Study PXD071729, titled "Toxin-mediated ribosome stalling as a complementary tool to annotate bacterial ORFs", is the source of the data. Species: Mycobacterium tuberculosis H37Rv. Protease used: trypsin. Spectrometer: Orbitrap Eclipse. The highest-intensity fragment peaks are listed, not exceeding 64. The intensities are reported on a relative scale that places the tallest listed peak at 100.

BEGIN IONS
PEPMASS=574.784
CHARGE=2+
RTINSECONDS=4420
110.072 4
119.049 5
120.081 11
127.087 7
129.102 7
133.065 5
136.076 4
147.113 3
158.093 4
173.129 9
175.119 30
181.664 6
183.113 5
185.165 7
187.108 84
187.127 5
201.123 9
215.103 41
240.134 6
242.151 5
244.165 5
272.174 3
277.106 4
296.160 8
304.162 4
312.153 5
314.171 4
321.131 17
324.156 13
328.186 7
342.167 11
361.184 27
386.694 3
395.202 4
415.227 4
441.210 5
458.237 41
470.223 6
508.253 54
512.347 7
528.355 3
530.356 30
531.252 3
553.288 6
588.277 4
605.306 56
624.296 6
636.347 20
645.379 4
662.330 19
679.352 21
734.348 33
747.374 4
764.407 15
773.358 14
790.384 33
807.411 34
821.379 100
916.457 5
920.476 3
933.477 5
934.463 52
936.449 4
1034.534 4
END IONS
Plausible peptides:
1. DVLSEFPADR | 99%
Theoretical neutral mass: 1147.5510 Da
Share of listed intensity explained: 54%
Bonds covered: 7 of 9
Protein: Mycoketide-CoA synthase (pks12, I6XD69)
Position in protein: 2087-2096
Organism: Mycobacterium tuberculosis
Peaks accounted for: 120.081 [imm(F)]; 158.093 [y_1-NH3]; 173.129 [internal LS-CO]; 175.119 [y_1]; 183.113 [internal LS-H2O]; 187.108 [a_2]; 201.123 [internal LS]; 215.103 [b_2]; 328.186 [b_3]; 361.184 [y_3]; 441.210 [y_4-NH3]; 458.237 [y_4]; 588.277 [y_5-NH3]; 605.306 [y_5]; 734.348 [y_6]; 821.379 [y_7]; 916.457 [y_8-H2O]; 934.463 [y_8]